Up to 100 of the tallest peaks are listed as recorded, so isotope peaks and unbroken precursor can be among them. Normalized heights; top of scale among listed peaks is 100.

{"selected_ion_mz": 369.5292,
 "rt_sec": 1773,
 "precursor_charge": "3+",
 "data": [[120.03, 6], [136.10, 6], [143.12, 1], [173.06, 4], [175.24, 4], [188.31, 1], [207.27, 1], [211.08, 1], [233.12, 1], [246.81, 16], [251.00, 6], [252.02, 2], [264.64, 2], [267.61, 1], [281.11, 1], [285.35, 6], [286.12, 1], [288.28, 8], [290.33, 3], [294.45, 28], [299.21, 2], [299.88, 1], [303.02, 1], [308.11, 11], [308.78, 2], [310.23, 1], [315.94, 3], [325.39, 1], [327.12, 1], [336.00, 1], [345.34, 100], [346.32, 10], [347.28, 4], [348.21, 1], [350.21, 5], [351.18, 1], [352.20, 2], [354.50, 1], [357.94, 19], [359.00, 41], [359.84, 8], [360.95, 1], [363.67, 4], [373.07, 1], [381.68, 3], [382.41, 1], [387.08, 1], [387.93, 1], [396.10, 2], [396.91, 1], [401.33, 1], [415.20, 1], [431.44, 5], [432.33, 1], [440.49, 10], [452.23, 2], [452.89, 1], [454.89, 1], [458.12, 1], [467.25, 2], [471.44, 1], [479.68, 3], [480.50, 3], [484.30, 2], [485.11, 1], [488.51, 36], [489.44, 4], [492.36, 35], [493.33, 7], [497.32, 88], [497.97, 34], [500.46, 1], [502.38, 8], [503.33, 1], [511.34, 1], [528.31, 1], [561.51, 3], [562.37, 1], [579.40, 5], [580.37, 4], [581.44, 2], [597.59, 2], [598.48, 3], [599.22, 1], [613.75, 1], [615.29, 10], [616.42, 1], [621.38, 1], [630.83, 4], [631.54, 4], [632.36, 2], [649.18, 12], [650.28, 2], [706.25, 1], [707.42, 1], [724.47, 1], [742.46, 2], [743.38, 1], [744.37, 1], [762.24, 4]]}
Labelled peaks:
175.24  y1 +R
288.28  y2 +I
345.34  y3 +G
492.36  y4 +F
246.81  y4^2
579.40  y5 +S
290.33  y5^2
742.46  y6 +Y
440.49  y7^2 +H
497.32  y8^2 +N
264.64  b4^2
615.29  b5 +S
308.11  b5^2
381.68  b6^2 +F
488.51  y8-H2O^2
136.10  immonium Y
493.33  y4 isotope
616.42  b5 isotope
743.38  y6 isotope
Candidates:
* INHYSFGIR | 99%
PTMs: none; Molecular formula: C51H75N15O13; Theoretical neutral mass: 1105.5669 Da

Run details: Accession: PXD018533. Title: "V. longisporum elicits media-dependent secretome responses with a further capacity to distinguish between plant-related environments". This sample is of Verticillium longisporum origin. Conditions of this sample: strain: Vl43; material: culture supernatant (exoproteome); medium: simulated xylem medium; time: 4 days in test medium after 4 days pre-culture. Proteolysis was carried out with trypsin. For these measurements the instrument was LTQ Orbitrap Velos and fragmentation was done by CID. Fragment m/z values are accurate only to about 0.5.